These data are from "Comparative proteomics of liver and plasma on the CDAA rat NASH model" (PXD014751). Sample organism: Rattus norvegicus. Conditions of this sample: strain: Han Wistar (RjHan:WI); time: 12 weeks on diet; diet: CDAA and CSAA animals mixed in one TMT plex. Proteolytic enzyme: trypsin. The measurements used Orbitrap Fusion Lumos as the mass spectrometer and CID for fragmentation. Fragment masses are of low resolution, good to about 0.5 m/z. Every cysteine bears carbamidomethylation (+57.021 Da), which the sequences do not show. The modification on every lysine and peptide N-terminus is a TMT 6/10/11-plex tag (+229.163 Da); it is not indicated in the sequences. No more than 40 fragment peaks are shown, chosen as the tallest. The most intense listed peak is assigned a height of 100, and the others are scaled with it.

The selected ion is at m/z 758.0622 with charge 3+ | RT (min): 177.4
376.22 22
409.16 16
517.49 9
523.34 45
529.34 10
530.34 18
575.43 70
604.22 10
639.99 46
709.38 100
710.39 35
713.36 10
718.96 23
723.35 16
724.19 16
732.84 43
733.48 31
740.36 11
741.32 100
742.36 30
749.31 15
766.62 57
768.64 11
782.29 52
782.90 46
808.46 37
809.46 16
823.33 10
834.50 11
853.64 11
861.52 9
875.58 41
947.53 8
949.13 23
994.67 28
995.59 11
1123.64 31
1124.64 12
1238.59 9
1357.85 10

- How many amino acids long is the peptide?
  Number of residues: 15.

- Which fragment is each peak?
  * 376.22 = y1 +K
* 523.34 = y2 +F
* 709.38 = y3 +W
* 808.46 = y4 +V
* 994.67 = y5 +W
* 1123.64 = y6 +E
* 1238.59 = y7 +D
* 766.62 = y10(2+) +PPV
* 604.22 = b4
* 741.32 = b5 +H
* 575.43 = b9(2+)
* 639.99 = b10(2+) +E
* 732.84 = b11(2+) +W
* 782.29 = b12(2+) +V
* 875.58 = b13(2+) +W
* 949.13 = b14(2+) +F
* 723.35 = b5-H2O
* 713.36 = a5
* 710.39 = y3 M+1
* 742.36 = b5 M+1
* 809.46 = y4 M+1
* 995.59 = y5 M+1
* 1124.64 = y6 M+1

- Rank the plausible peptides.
    SEASHPPVDEWVWFK (0.99)

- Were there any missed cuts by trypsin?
  No missed cleavages.